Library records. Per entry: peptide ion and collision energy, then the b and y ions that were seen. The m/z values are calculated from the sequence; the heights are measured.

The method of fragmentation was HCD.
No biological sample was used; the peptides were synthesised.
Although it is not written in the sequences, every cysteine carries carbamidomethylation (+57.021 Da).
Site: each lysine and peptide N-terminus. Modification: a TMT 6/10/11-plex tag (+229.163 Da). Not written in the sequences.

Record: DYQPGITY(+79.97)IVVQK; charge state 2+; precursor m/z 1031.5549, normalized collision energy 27
345.197 [20] <b1> | 376.276 [21] <y1> | 504.334 [28] <y2> | 508.260 [21] <b2> |
603.403 [15] <y3> | 636.319 [100] <b3> | 702.471 [8] <y4> | 713.899 [5] <y10 2+> |
790.393 [3] <b5> | 815.555 [3] <y5> | 903.477 [14] <b6> | 1004.525 [3] <b7> |
1058.585 [4] <y6> | 1159.633 [10] <y7> | 1272.717 [3] <y8> | 1329.738 [3] <y9> |
1360.639 [5] <b9> | 1426.791 [58] <y10> | 1459.707 [8] <b10> | 1558.776 [8] <b11> |
1686.834 [5] <b12> | 1717.913 [6] <y12>

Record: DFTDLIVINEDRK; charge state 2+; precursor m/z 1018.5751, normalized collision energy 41
345.197 [53] <b1> | 376.276 [40] <y1> | 492.266 [16] <b2> | 532.377 [41] <y2> |
593.313 [8] <b3> | 647.404 [8] <y3> | 664.909 [6] <y9 2+> | 708.340 [100] <b4> |
821.424 [42] <b5> | 890.489 [7] <y5> | 934.508 [30] <b6> | 1003.573 [8] <y6> |
1033.577 [19] <b7> | 1102.642 [9] <y7> | 1215.726 [6] <y8> | 1328.810 [18] <y9>

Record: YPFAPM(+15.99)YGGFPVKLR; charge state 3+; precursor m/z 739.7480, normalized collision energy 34
175.119 [21] <y1> | 288.203 [3] <y2> | 323.234 [2] <y3 2+> | 393.234 [100] <b1> |
421.295 [23] <y5 2+> | 490.286 [4] <b2> | 494.829 [5] <y6 2+> | 523.340 [5] <y7 2+> |
551.850 [9] <y8 2+> | 633.382 [15] <y9 2+> | 637.355 [23] <b3> | 645.461 [2] <y3> |
706.900 [8] <y10 2+> | 708.392 [73] <b4> | 744.529 [2] <y4> | 755.426 [21] <y11 2+> |
790.945 [5] <y12 2+> | 841.582 [24] <y5> | 864.479 [2] <y13 2+> | 913.005 [15] <y14 2+> |
952.480 [4] <b6> | 988.651 [3] <y6> | 1022.063 [2] <b14 2+> | 1045.672 [6] <y7> |
1102.693 [12] <y8> | 1265.757 [7] <y9>